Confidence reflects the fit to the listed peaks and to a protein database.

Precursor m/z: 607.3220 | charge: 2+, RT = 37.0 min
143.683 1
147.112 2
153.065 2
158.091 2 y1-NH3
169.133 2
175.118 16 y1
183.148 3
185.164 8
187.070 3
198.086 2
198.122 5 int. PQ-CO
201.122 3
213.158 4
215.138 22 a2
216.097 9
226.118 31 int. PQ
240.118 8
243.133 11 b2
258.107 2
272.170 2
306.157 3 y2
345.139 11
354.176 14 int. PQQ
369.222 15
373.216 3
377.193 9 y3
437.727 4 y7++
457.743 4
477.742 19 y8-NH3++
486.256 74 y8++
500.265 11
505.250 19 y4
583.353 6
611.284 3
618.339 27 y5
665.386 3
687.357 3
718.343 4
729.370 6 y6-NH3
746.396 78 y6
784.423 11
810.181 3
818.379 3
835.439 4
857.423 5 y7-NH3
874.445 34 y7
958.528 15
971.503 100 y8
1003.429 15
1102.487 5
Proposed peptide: LEPQQIQAMR
Conf.: 0.99
Mods: none | Precursor error: +0.8 ppm | Bond coverage: 8 of 9 | Residues whose order the peaks leave open: L1-E2

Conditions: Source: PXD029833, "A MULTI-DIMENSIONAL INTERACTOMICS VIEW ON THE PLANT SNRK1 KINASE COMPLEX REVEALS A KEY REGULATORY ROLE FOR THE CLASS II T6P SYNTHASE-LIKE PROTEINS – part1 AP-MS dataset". The sample was taken from Arabidopsis thaliana. Enzyme: trypsin.